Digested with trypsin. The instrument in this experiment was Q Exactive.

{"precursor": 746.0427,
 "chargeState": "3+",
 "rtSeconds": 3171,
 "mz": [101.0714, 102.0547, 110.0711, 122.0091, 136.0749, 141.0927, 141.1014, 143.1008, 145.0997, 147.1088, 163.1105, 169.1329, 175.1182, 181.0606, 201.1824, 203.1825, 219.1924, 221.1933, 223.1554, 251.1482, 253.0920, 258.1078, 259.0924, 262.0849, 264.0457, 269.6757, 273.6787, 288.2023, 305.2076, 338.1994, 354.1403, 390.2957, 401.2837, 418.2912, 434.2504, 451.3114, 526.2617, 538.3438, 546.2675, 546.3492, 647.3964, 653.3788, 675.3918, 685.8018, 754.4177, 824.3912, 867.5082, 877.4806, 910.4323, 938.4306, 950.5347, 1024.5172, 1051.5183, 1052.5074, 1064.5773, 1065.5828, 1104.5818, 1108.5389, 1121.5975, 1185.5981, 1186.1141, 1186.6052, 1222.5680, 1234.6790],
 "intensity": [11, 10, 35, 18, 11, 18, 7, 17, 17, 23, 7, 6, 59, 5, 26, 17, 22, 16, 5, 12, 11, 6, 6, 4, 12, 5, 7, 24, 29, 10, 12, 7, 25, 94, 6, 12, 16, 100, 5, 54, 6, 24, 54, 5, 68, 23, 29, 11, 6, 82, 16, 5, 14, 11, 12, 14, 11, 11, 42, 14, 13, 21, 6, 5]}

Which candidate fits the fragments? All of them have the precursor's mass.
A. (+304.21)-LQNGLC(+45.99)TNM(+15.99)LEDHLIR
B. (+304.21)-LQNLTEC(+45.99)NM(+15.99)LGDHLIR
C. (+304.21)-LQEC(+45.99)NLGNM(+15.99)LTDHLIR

C fits best. Matching b and y ions: 8 for A, 8 for B and 18 for C.

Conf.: very high
Marked peaks: 538.3438 (y_4) | 418.2912 (b_1) | 938.4306 (b_5) | 754.4177 (y_6) | 175.1182 (y_1) | 546.3492 (b_2) | 675.3918 (b_3) | 1121.5975 (y_10-64) | 110.0711 (imm(H)) | 867.5082 (y_7) | 401.2837 (y_3) | 653.3788 (y_5) | 288.2023 (y_2) | 824.3912 (b_4) | 950.5347 (y_8-64) | 1051.5183 (b_6) | 1185.5981 (y_10) | 1065.5828 (y_9-64+i) | 251.1482 (int HL) | 264.0457 (int C(+45.99)N) | 354.1403 (int TDH) | 1064.5773 (y_9-64) | 101.0714 (imm(Q)) | 1108.5389 (b_7) | 253.0920 (int DH) | 102.0547 (imm(E)) | 390.2957 (a_1) | 258.1078 (int QE) | 647.3964 (a_3) | 1222.5680 (b_8) | 434.2504 (y_7^2) | 269.6757 (y_4^2) | 223.1554 (int HL-28) | 1234.6790 (y_11-64) | 262.0849 (int NM(+15.99))